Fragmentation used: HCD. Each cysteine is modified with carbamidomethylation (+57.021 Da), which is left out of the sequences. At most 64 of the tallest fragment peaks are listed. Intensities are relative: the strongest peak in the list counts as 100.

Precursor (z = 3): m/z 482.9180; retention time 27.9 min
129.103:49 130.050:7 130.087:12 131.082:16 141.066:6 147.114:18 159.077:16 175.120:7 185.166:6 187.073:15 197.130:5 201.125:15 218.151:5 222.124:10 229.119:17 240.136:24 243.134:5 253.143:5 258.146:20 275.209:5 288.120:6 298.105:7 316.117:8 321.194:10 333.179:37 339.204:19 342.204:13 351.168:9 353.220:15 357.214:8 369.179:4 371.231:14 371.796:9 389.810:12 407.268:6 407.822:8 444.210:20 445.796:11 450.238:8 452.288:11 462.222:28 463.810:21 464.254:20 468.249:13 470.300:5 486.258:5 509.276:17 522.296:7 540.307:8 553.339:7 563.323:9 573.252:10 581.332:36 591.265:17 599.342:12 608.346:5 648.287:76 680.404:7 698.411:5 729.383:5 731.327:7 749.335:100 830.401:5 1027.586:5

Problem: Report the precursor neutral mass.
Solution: Result 1445.732 Da; calc: (m/z − 1.00728) × 3.

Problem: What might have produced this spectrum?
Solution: EKVELVTGEEGEK, probability 99%

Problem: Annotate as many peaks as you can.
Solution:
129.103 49 y1-18
130.050 7 ?
130.087 12 y1-17
131.082 16 internal-TG-28
141.066 6 internal-TG-18
147.114 18 y1
159.077 16 internal-TG
175.120 7 ?
185.166 6 ?
187.073 15 internal-GE
197.130 5 ?
201.125 15 internal-VT
218.151 5 ?
222.124 10 ?
229.119 17 internal-VE
240.136 24 b2-18
243.134 5 internal-EL
253.143 5 ?
258.146 20 b2
275.209 5 ?
288.120 6 internal-TGE
298.105 7 internal-GEE-18
316.117 8 internal-GEE
321.194 10 ?
333.179 37 y3
339.204 19 b3-18
342.204 13 internal-VEL
351.168 9 ?
353.220 15 ?
357.214 8 b3
369.179 4 ?
371.231 14 internal-LVTG
371.796 9 ?
389.810 12 ?
407.268 6 ?
407.822 8 ?
444.210 20 y4-18
445.796 11 ?
450.238 8 ?
452.288 11 ?
462.222 28 y4
463.810 21 ?
464.254 20 ?
468.249 13 b4-18
470.300 5 internal-KVEL
486.258 5 b4
509.276 17 ?
522.296 7 ?
540.307 8 ?
553.339 7 ?
563.323 9 ?
573.252 10 y5-18
581.332 36 b5-18
591.265 17 y5
599.342 12 b5
608.346 5 ?
648.287 76 y6
680.404 7 b6-18
698.411 5 b6
729.383 5 ?
731.327 7 y7-18
749.335 100 y7
830.401 5 y8-18
1027.586 5 ?

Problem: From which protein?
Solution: RANBP2-like and GRIP domain-containing protein 1 (RGPD1, P0DJD0), residues 1030 to 1042; the same sequence is also encoded elsewhere (other genes: 4).

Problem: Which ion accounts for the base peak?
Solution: The annotation at m/z 749.335 is y7, which stands for the last 7 residues (TGEEGEK), charge 1+.

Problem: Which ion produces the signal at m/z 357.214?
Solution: m/z 357.214 is labelled b3, which refers to the first 3 residues (EKV), charge 1+.